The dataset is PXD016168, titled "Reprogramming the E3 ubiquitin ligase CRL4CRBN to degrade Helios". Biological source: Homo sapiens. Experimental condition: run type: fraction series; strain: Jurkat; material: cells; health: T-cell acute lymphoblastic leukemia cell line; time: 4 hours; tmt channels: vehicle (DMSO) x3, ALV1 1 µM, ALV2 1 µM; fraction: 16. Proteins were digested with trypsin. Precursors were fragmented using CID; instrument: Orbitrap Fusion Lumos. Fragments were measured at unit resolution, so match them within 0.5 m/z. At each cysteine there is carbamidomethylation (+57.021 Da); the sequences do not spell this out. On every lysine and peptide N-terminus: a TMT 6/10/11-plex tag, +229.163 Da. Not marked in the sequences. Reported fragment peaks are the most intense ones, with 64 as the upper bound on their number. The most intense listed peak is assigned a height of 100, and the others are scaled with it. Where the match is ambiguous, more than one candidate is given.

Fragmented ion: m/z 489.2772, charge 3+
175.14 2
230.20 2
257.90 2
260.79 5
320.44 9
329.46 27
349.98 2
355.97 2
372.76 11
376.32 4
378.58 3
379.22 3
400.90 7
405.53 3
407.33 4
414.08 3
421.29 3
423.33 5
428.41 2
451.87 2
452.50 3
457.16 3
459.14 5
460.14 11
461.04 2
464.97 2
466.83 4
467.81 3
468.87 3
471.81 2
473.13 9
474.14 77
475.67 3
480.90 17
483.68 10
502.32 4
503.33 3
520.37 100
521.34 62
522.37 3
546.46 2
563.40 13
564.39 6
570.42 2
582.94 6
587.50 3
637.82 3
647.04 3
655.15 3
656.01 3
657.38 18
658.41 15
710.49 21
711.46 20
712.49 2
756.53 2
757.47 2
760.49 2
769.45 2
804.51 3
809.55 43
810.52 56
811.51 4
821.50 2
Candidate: AVYFVHPTFR
ID confidence: 99%
Mods: only the fixed ones
Formula: C69[13C]4H105N16[15N]O15
Mass error: +1.2 ppm
Intensity explained: 51%
Backbone bonds with an ion: 6 of 9
Protein match: Ganglioside-induced differentiation-associated protein 2 (GDAP2, Q9NXN4)
Measured neutral mass: 1464.810 Da
Order taken from the database: A1-Y3, T8-F9
Fragment assignments:
mz,ion
520.37,y4
474.14,b6^2
809.55,b5
329.46,y5^2
710.49,b4
657.38,y5
563.40,b3
483.68,precursor-H2O^3
320.44,y5-H2O^2
564.39,b3+i
423.33,y3
502.32,y4-H2O
452.50,y7^2
175.14,y1
756.53,y6